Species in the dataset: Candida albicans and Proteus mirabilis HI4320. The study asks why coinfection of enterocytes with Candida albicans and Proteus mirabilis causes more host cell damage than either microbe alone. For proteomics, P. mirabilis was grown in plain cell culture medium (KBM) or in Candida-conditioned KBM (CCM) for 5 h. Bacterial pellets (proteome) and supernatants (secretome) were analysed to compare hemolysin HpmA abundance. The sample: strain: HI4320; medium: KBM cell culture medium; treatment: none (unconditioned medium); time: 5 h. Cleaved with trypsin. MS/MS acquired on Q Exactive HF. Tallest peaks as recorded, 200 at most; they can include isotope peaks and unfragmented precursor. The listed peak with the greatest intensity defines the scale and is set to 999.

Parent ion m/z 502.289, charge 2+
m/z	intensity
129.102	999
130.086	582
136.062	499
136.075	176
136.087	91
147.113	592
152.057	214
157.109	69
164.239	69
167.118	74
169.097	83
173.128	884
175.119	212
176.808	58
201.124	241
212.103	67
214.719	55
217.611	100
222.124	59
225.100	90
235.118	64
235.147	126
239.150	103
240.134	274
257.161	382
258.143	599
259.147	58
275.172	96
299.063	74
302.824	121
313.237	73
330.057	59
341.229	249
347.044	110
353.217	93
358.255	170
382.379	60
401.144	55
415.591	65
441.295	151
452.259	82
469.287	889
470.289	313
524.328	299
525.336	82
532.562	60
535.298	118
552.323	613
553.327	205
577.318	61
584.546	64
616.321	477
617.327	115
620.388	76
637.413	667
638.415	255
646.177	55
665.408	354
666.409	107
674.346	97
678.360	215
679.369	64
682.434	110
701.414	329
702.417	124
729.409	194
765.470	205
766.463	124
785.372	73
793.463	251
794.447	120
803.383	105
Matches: {"RALQM(+15.99)LQK": "confident, 99%"}
PTMs: oxidation on M5
Molecular formula: C42H78N14O12S
Calculated mass: 1002.5644 Da
Neutral mass: 1002.563 Da
Interpreted peaks: y1-H2O (129.102) | y1-NH3 (130.086) | y1 (147.113) | b4++ (235.147) | y2-H2O (257.161) | y2-NH3 (258.143) | y2-NH3 13C (259.147) | y2 (275.172) | a3 (313.237) | b3 (341.229) | a4 (441.295) | b4-NH3 (452.259) | b4 (469.287) | precursor-CH4SO++ (470.289) | y4 (535.298) | b5-CH4SO (552.323) | b5-CH4SO 13C (553.327) | b5 (616.321) | b5 13C (617.327) | b6-CH4SO (665.408) | b6-CH4SO 13C (666.409) | a6 (701.414) | a6 13C (702.417) | b6 (729.409) | b7-CH4SO (793.463)